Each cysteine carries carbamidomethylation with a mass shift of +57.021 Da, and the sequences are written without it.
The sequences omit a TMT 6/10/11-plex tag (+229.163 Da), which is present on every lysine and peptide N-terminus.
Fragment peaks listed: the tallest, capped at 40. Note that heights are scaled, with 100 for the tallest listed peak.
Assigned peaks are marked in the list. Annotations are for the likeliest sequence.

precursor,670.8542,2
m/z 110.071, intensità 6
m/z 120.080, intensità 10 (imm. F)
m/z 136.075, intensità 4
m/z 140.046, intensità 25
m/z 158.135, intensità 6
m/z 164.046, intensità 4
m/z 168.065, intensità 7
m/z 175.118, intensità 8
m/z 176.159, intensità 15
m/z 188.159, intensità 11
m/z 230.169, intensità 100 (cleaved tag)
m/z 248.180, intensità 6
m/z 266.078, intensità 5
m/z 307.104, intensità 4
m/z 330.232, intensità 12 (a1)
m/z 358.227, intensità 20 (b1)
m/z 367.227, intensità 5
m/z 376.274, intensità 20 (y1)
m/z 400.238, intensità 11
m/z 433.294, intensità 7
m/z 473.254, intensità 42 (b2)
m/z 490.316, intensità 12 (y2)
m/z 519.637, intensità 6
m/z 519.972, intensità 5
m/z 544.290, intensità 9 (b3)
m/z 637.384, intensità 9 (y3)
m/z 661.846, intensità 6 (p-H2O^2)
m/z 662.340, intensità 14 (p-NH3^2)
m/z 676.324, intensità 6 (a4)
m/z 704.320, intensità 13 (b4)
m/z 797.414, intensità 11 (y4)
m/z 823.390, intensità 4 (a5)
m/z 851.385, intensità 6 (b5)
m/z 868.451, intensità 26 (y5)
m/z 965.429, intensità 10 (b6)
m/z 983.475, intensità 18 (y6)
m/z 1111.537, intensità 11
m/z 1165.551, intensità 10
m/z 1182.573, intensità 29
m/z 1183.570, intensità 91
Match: QDACFNK
Confidence: 0.99
Modified residues: only the fixed ones | Molecular formula: C52[13C]8H95N13[15N]2O17S | Precursor error: -1.6 ppm | Intensity explained: 56% | Bonds covered: 6 of 6 | From protein: Kazal-like domain-containing protein (NEMVEDRAFT_v1g107508, A7S7B8) | Measured neutral mass: 1339.694 Da

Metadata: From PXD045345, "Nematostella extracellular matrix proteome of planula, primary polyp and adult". Species sampled: Nematostella vectensis. Experimental condition: material: decellularized mesoglea (extracellular matrix). The sample was digested using trypsin. The peptides were measured on Q Exactive.